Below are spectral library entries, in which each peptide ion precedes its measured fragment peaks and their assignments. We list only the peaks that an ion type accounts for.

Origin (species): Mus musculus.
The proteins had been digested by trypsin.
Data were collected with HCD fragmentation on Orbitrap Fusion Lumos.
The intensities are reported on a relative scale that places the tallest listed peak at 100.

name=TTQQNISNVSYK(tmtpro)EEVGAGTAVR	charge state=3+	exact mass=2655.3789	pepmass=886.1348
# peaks
mass=101.071;height=30 (imm Q)
mass=175.108;height=15 (a2)
mass=175.119;height=23 (y1)
mass=185.092;height=24 (b2-18)
mass=203.102;height=12 (b2)
mass=212.102;height=10 (TQ-18 internal)
mass=228.135;height=10 (NI internal)
mass=230.113;height=10 (TQ internal)
mass=243.109;height=15 (QN internal)
mass=257.125;height=22 (QQ internal)
mass=305.215;height=19 (whole tag)
mass=313.151;height=19 (b3-18)
mass=371.167;height=9 (QQN internal)
mass=459.219;height=17 (b4)
mass=503.293;height=18 (y5)
mass=556.235;height=10 (b5-17)
mass=573.263;height=12 (b5)
mass=631.351;height=55 (y7)
mass=686.350;height=9 (b6)
mass=710.909;height=25 (y11^2+)
mass=730.415;height=33 (y8)
mass=792.441;height=30 (y12^2+)
mass=835.954;height=83 (y13^2+)
mass=859.461;height=25 (y9)
mass=942.513;height=28 (y15^2+)
mass=970.500;height=9 (y10-18)
mass=977.518;height=10 (y16-17^2+)
mass=986.027;height=100 (y16^2+)
mass=988.503;height=28 (y10)
mass=1042.566;height=21 (y17^2+)
mass=1099.595;height=14 (y18^2+)
mass=1163.613;height=15 (y19^2+)
END
Assignment confidence: near certain, 99%

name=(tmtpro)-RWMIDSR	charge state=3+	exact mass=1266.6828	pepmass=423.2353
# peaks
mass=104.053;height=4 (imm M)
mass=112.087;height=5 (imm R-17)
mass=158.092;height=9 (y1-17)
mass=159.092;height=12 (imm W)
mass=175.119;height=15 (y1)
mass=231.162;height=5 (b1^2+)
mass=244.140;height=4 (y2-18)
mass=245.124;height=8 (y2-17)
mass=262.151;height=100 (y2)
mass=290.132;height=2 (WM-28 internal)
mass=305.214;height=4 (whole tag)
mass=318.128;height=2 (WM internal)
mass=360.152;height=2 (y3-17)
mass=377.178;height=6 (y3)
mass=389.721;height=3 (b3^2+)
mass=490.263;height=7 (y4)
mass=503.777;height=14 (b5^2+)
mass=621.303;height=9 (y5)
mass=630.369;height=8 (b2-17)
mass=761.409;height=3 (b3-17)
mass=807.382;height=12 (y6)
END
Assignment confidence: near certain, 99%

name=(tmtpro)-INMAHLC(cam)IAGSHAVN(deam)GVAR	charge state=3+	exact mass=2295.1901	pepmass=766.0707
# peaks
mass=104.053;height=5 (imm M)
mass=110.071;height=74 (imm H)
mass=157.097;height=4 (GV internal)
mass=175.119;height=17 (y1)
mass=209.104;height=4 (AH internal)
mass=223.155;height=6 (HL-28 internal)
mass=229.129;height=4 (y2-17)
mass=251.150;height=4 (HL internal)
mass=274.122;height=7 (LC(cam) internal)
mass=305.215;height=6 (whole tag)
mass=402.246;height=64 (y4)
mass=418.298;height=17 (b1)
mass=436.243;height=64 (b5^2+)
mass=492.785;height=27 (b6^2+)
mass=517.274;height=4 (y5)
mass=520.266;height=8 (y11^2+)
mass=532.342;height=20 (b2)
mass=572.800;height=39 (b7^2+)
mass=616.341;height=8 (y6)
mass=629.342;height=10 (b8^2+)
mass=635.385;height=5 (a3)
mass=663.383;height=27 (b3)
mass=687.380;height=21 (y7)
mass=706.428;height=8 (a4)
mass=727.885;height=9 (b11-18^2+)
mass=734.420;height=100 (b4)
mass=824.439;height=15 (y8)
mass=843.486;height=5 (a5)
mass=871.482;height=18 (b5)
mass=911.473;height=6 (y9)
mass=968.492;height=34 (y10)
mass=984.558;height=5 (b6)
mass=1039.529;height=59 (y11)
mass=1152.614;height=25 (y12)
mass=1312.644;height=42 (y13)
mass=1425.727;height=21 (y14)
mass=1562.780;height=9 (y15)
END
Assignment confidence: near certain, 99%